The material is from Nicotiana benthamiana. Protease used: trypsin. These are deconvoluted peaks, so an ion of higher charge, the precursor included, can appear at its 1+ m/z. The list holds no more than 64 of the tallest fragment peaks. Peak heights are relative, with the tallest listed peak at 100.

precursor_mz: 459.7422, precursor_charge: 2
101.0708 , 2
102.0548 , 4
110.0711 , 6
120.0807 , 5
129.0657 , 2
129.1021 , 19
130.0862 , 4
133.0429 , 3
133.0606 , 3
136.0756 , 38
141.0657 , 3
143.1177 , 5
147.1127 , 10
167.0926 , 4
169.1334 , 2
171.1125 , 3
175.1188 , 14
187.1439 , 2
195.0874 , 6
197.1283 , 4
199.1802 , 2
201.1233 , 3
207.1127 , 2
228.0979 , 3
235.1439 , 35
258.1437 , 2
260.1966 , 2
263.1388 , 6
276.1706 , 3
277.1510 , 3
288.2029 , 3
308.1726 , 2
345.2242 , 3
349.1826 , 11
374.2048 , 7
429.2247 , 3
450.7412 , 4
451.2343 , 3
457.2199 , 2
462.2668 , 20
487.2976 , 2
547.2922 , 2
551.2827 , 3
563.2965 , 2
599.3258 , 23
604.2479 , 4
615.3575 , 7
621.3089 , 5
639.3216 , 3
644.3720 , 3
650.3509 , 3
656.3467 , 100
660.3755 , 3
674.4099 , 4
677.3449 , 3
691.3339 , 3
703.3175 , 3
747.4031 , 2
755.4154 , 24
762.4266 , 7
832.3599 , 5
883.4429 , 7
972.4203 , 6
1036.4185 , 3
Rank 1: YVGHLSSR, 99%
Mods: none; Chemical formula: C40H63N13O12; Bonds covered: 6 of 7; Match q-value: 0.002; Peptide ends: one end was not made by the enzyme; Residues the ladder does not order: none
Matched peaks:
101.0708 , 2 [?]
102.0548 , 4 [?]
110.0711 , 6 [immonium H]
120.0807 , 5 [?]
129.0657 , 2 [?]
129.1021 , 19 [?]
130.0862 , 4 [?]
133.0429 , 3 [?]
133.0606 , 3 [?]
136.0756 , 38 [immonium Y]
141.0657 , 3 [?]
143.1177 , 5 [?]
147.1127 , 10 [?]
167.0926 , 4 [internal-GH-CO]
169.1334 , 2 [?]
171.1125 , 3 [?]
175.1188 , 14 [y1]
187.1439 , 2 [?]
195.0874 , 6 [internal-GH]
197.1283 , 4 [?]
199.1802 , 2 [?]
201.1233 , 3 [internal-LS]
207.1127 , 2 [?]
228.0979 , 3 [?]
235.1439 , 35 [a2]
258.1437 , 2 [?]
260.1966 , 2 [?]
263.1388 , 6 [b2]
276.1706 , 3 [?]
277.1510 , 3 [?]
288.2029 , 3 [?]
308.1726 , 2 [internal-GHL]
345.2242 , 3 [?]
349.1826 , 11 [y3]
374.2048 , 7 [?]
429.2247 , 3 [a4]
450.7412 , 4 [precursor-H2O^2+]
451.2343 , 3 [precursor-NH3^2+]
457.2199 , 2 [b4]
462.2668 , 20 [y4]
487.2976 , 2 [?]
547.2922 , 2 [?]
551.2827 , 3 [?]
563.2965 , 2 [?]
599.3258 , 23 [y5]
604.2479 , 4 [?]
615.3575 , 7 [?]
621.3089 , 5 [?]
639.3216 , 3 [b6-H2O]
644.3720 , 3 [?]
650.3509 , 3 [?]
656.3467 , 100 [y6]
660.3755 , 3 [?]
674.4099 , 4 [?]
677.3449 , 3 [?]
691.3339 , 3 [?]
703.3175 , 3 [?]
747.4031 , 2 [?]
755.4154 , 24 [y7]
762.4266 , 7 [?]
832.3599 , 5 [?]
883.4429 , 7 [?]
972.4203 , 6 [?]
1036.4185 , 3 [?]